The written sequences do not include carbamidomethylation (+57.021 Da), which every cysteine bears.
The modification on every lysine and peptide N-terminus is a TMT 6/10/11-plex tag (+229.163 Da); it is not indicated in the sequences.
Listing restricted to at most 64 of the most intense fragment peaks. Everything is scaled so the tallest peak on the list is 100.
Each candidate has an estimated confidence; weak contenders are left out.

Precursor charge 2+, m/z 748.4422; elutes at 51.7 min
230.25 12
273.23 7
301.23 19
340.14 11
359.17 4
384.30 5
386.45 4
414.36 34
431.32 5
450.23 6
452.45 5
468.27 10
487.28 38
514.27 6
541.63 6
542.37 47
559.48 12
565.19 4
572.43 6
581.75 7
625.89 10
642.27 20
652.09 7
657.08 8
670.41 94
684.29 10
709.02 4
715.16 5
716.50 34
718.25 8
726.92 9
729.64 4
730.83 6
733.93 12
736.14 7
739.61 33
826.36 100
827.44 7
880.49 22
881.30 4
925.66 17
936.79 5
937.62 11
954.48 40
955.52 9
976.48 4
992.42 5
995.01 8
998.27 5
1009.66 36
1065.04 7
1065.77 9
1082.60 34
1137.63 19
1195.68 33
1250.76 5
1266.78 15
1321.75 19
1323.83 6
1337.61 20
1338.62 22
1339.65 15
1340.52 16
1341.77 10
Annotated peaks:
y3 +LAR	359.17
y4 +Q	487.28
y7 +PLE	826.36
y8 +Q	954.48
y9 +Q	1082.60
y10 +L	1195.68
b1 +A	301.23
b2 +L	414.36
b3 +Q	542.37
b4 +Q	670.41
b6 +PL	880.49
b7 +E	1009.66
b8 +Q	1137.63
b9 +L	1250.76
b10 +A	1321.75
a1	273.23
a3	514.27
precursor-18(2+)	739.61
y7 isotope	827.44
b6 isotope	881.30
y8 isotope	955.52
Candidate peptides:
1. ALQQPLEQLAR (0.99)
Modified residues: only the fixed ones
Calculated monoisotopic mass: 1494.8721 Da
Precursor mass error: -1.5 ppm
Intensity explained: 60%
Backbone bonds with an ion: 9 of 10
Protein's organism: Mus musculus

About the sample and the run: The study's record names Homo sapiens and Mus musculus. Recorded for this sample: material: sorted blood reticulocytes; method: TMT multiplexed, SPS-MS3 with FAIMS; fraction: BPRP fraction 06. enzyme=trypsin. The peptide ions were fragmented by CID. Expect fragment mass errors of up to 0.5 m/z.